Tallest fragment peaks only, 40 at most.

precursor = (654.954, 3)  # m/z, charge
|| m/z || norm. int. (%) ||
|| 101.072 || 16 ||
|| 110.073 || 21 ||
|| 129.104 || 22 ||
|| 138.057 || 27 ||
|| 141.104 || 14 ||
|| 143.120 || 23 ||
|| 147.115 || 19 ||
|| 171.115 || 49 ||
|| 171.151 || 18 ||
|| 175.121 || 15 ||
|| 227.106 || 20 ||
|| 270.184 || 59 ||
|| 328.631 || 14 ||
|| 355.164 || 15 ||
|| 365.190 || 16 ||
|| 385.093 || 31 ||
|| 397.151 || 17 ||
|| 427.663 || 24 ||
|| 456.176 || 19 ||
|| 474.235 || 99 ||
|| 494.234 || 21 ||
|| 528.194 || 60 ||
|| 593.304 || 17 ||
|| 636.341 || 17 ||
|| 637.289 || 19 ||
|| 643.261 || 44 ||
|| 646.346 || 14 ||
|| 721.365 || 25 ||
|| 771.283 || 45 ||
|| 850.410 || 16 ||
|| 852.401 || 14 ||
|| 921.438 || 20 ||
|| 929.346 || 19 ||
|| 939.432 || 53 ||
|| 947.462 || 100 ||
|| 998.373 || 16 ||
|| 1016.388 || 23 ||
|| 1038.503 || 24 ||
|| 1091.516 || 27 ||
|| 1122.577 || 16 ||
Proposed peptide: HSDGMQDTGSPEQVESMK (very high, 99%)
Theoretical neutral mass: 1961.8095 Da | Explained intensity: 60% | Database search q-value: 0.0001 | Observed mass: 1961.840 Da | Order not shown by the fragments: H1-G4, S16-M17
Explained peaks: y8 (947.462) | y8^2+ (474.235) | b5 (528.194) | b7 (771.283) | y10 (1091.516) | y6 (721.365) | b8-H2O^2+ (427.663) | b10 (1016.388) | y1-H2O (129.104) | H immonium (110.073) | y4 (494.234) | int(PE) (227.106) | b9 (929.346) | b9-H2O^2+ (456.176) | y1 (147.115) | b4 (397.151) | y5 (593.304) | y3 (365.190) | y7 (850.410) | Q immonium (101.072) | b10-H2O (998.373) | int(PEQ) (355.164) | b6^2+ (328.631)

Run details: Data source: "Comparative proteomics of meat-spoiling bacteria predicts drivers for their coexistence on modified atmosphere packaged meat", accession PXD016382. Sample details: material: bacterial cells; medium: meat simulation medium; time: exponential growth phase. The digesting enzyme was trypsin. Acquisition: HCD on Q Exactive HF-X.